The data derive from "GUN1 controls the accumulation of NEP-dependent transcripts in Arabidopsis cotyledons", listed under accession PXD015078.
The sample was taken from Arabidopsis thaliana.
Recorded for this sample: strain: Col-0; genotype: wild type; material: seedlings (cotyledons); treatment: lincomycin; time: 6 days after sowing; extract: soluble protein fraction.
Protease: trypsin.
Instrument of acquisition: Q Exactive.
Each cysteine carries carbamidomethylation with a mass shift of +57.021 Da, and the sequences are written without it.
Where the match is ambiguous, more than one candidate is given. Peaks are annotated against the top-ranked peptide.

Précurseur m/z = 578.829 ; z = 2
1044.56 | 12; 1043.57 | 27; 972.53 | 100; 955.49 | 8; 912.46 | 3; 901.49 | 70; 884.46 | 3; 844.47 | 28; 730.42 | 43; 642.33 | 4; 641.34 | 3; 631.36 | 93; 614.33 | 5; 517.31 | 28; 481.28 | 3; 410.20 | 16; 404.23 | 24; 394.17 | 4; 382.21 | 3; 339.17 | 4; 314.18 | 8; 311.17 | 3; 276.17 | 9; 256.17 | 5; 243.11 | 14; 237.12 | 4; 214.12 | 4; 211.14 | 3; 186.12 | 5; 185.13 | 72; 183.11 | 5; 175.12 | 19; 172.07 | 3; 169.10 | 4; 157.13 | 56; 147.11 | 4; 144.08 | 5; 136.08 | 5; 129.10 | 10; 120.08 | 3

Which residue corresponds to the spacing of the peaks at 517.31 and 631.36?
The two peaks differ by 114.05; this matches asparagine (N), residue mass 114.04.

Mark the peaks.
175.12 is y1, 276.17 is y2, 404.23 is y3, 517.31 is y4, 631.36 is y5, 730.42 is y6, 844.47 is y7, 901.49 is y8, 972.53 is y9, 1043.57 is y10, 185.13 is b2, 256.17 is b3, 614.33 is y5-NH3, 884.46 is y8-NH3, 157.13 is a2, 172.07 is int(GN), 186.12 is int(NV-CO), 214.12 is int(NV), 243.11 is int(AGN)

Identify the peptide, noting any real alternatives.
LAAGNVNLQTR (0.99)

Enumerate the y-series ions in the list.
y1, y2, y3, y4, y5, y6, y7, y8, y9 and y10.

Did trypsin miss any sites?
None.

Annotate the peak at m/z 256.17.
The peak at m/z 256.17 belongs to b3, i.e. the first 3 residues (LAA), charge 1+.